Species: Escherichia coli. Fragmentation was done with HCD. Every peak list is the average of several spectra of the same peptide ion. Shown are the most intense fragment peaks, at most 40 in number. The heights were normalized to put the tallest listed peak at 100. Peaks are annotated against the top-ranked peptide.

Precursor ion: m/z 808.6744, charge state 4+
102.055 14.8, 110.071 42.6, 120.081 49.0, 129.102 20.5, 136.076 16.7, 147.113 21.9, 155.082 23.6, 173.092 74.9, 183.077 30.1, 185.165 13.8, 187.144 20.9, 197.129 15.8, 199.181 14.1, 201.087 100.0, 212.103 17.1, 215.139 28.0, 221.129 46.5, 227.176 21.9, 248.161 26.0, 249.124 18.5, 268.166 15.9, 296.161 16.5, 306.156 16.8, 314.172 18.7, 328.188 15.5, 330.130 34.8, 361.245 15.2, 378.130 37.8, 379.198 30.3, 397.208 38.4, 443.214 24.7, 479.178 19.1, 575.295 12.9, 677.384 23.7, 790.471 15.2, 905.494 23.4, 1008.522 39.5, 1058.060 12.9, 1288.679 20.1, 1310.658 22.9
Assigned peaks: y1 +K = 147.11, y2 +T = 248.16, y3 +L = 361.25, y6 +STQ = 677.38, y7 +L = 790.47, y12 = 1310.66, y19++ = 1008.52, y20++ +V = 1058.06, b2 +EA = 201.09, b3 +L = 314.17, y1-H2O = 129.10, b2-H2O = 183.08, b3-H2O = 296.16, b4-H2O = 397.21, a1 = 102.06, a2 = 173.09, int(LT-CO) = 187.14, int(VP) = 197.13, int(LL-CO) = 199.18, int(PN) = 212.10, int(LT) = 215.14, int(TF-CO) = 221.13, int(LL) = 227.18, int(TF) = 249.12, int(VPA) = 268.17, int(PAH) = 306.16, int(DVL) = 328.19, int(DDV) = 330.13, int(FDD) = 378.13, int(DDVL) = 443.21, int(TFDD) = 479.18, immonium H = 110.07, immonium F = 120.08
Ranking: {"EALTFDDVLLVPAHSTVLPNTADLSTQLTK with a sodium ion in place of a proton (+21.982 Da); the site is not settled": "high, 90%"}